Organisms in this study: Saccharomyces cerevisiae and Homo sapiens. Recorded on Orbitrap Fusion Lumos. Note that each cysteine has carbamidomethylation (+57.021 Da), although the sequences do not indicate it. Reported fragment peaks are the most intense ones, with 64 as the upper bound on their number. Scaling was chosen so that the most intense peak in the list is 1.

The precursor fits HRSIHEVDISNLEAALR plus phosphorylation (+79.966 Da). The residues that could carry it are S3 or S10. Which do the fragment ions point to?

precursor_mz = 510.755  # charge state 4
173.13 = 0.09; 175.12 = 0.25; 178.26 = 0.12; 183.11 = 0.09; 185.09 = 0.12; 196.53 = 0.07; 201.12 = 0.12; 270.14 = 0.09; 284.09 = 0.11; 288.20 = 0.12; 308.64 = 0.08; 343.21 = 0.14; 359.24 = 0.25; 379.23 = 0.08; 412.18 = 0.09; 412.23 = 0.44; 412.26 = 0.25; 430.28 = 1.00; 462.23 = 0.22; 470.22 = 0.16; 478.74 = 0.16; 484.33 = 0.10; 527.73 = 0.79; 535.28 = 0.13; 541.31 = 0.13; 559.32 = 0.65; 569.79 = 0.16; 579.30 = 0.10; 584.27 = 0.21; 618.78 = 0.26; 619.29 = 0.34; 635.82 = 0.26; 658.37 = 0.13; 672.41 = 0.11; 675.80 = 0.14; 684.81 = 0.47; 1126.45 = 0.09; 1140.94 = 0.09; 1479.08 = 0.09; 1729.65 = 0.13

The modification is placed on S3, which gives HRS(ph)IHEVDISNLEAALR. The ions b7^2+ at 470.22, b8^2+ at 527.73 and b9^2+ at 584.27 fit S3 and not S10.

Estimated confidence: 0.99
Identified fragments: 175.12 -> y1, 288.20 -> y2, 359.24 -> y3, 430.28 -> y4, 559.32 -> y5, 672.41 -> y6, 470.22 -> b7^2+, 527.73 -> b8^2+, 584.27 -> b9^2+, 684.81 -> b11^2+, 541.31 -> y5-H2O, 478.74 -> b8-H3PO4^2+, 535.28 -> b9-H3PO4^2+, 618.78 -> b10-H2O^2+, 635.82 -> b11-H3PO4^2+, 675.80 -> b11-H2O^2+, 173.13 -> int IS-CO, 183.11 -> int IS-H2O, 201.12 -> int IS, 619.29 -> b10-H2O^2+ 13C